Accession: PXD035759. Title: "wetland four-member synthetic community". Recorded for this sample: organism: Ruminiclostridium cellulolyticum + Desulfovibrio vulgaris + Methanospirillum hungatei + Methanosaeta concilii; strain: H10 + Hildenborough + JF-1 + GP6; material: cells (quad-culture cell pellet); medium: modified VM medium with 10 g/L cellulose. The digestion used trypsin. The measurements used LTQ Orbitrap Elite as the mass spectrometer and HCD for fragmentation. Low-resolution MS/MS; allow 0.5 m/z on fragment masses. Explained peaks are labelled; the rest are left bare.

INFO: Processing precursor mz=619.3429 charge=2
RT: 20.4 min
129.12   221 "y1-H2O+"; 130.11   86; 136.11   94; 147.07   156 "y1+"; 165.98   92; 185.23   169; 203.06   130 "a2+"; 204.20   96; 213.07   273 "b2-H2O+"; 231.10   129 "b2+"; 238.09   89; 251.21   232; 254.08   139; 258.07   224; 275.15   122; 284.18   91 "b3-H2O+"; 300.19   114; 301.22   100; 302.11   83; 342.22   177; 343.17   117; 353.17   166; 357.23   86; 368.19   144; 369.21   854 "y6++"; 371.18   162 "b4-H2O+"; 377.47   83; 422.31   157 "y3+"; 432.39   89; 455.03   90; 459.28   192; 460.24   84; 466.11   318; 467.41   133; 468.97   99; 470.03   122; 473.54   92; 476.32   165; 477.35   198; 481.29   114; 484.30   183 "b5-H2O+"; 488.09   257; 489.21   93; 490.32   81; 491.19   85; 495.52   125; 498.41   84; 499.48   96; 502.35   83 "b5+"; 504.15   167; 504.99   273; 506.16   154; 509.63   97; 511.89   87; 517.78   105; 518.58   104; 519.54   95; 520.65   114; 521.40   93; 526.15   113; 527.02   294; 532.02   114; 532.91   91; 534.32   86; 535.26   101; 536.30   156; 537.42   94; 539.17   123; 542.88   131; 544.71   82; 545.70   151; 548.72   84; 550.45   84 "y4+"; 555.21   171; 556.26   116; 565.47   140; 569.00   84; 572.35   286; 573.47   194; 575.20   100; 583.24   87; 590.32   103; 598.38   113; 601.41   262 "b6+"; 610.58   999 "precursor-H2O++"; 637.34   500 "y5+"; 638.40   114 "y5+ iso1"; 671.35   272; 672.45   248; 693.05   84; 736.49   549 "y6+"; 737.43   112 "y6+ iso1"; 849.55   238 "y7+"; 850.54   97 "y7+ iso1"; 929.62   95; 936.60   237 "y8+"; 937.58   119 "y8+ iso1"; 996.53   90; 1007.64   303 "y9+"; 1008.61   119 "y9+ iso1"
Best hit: ETASLVSQFKK [near certain, 99%]
Mods: none; Monoisotopic mass: 1236.6714 Da; Precursor mass error: -0.1 ppm; Explained intensity: 38%; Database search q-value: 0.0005; Protein match: Glutamine synthetase catalytic region (Ccel_0561, B8I719); Protein positions: 622-632; Precursor neutral mass: 1236.671 Da; Order not shown by the fragments: E1-T2, F9-K10